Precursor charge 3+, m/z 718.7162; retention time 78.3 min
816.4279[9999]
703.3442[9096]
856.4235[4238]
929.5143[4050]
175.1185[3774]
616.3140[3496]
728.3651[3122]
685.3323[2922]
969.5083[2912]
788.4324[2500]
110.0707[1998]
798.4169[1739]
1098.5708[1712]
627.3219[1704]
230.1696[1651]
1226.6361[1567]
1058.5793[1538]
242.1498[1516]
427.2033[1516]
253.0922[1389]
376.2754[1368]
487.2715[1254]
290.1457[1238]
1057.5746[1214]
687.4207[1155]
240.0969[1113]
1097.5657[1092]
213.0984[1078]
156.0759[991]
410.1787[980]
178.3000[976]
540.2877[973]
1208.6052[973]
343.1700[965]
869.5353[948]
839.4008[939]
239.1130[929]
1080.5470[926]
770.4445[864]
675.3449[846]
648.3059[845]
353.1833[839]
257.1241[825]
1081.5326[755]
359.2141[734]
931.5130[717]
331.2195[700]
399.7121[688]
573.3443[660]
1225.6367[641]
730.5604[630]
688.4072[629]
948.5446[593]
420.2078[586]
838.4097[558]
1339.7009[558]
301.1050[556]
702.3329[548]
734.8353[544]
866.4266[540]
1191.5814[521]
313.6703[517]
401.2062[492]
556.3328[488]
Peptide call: (tmt)-EQESIIQQLQTSLHDR
Confidence: very strong, 99%
Runners-up: none in contention
Theoretical neutral mass: 2153.1279 Da
Bonds covered: 15 of 15
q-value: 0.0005
Observed mass: 2153.127 Da
Order taken from the database: none
Fragment annotation:
816.4279  b5
703.3442  b4
856.4235  y7
929.5143  b6
175.1185  y1
616.3140  b3
728.3651  y6
685.3323  b4-H2O
969.5083  y8
788.4324  a5
110.0707  imm(H)
798.4169  b5-H2O
627.3219  y5
230.1696  tag ion
1058.5793  b7 M+1
242.1498  internal IQ
427.2033  y3
253.0922  internal HD
487.2715  b2
290.1457  y2
1057.5746  b7
1097.5657  y9
410.1787  y3-NH3
540.2877  y4
1208.6052  y10-NH3
839.4008  y7-NH3
1080.5470  y9-NH3
675.3449  a4
257.1241  internal QQ
359.2141  b1
331.2195  a1
1225.6367  y10
420.2078  y7-NH3++
838.4097  y7-H2O

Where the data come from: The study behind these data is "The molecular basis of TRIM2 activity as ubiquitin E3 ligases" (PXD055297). Species listed for the study: Homo sapiens and Mus musculus. Sample conditions: method: TMT isobaric labelling, high pH reversed-phase fractionation, nanoLC-MS/MS DDA; fraction: fraction 10. For digestion, trypsin was used. Dissociation method: HCD.